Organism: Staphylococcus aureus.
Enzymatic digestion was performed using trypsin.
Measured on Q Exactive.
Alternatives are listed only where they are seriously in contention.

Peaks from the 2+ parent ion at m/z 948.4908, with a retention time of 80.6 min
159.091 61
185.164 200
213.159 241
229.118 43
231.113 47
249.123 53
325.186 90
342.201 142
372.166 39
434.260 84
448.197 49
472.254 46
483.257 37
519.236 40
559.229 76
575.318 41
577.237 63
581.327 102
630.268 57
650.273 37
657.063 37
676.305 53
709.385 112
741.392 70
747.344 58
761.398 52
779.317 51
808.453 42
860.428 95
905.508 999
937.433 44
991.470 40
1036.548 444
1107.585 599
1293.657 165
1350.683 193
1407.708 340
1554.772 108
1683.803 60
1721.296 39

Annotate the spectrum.
159.091 [imm W] | 185.164 [a2] | 213.159 [b2] | 229.118 [internal VE] | 325.186 [internal PVQ] | 342.201 [b3] | 372.166 [internal GGWA] | 434.260 [y4] | 448.197 [internal FGGW] | 472.254 [internal PVQF] | 581.327 [y5] | 709.385 [y6] | 808.453 [y7] | 860.428 [b8] | 905.508 [y8] | 991.470 [b9] | 1036.548 [y9] | 1107.585 [y10] | 1293.657 [y11] | 1350.683 [y12] | 1407.708 [y13] | 1554.772 [y14] | 1683.803 [y15]

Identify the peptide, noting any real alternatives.
IVEFGGWAMPVQFSSIK, high

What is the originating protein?
Aminomethyltransferase (gcvT, P64224), residues 21 to 37.

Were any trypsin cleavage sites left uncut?
Missed sites: 0.

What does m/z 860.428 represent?
The ion b8 accounts for m/z 860.428: the first 8 residues (IVEFGGWA), charge 1+.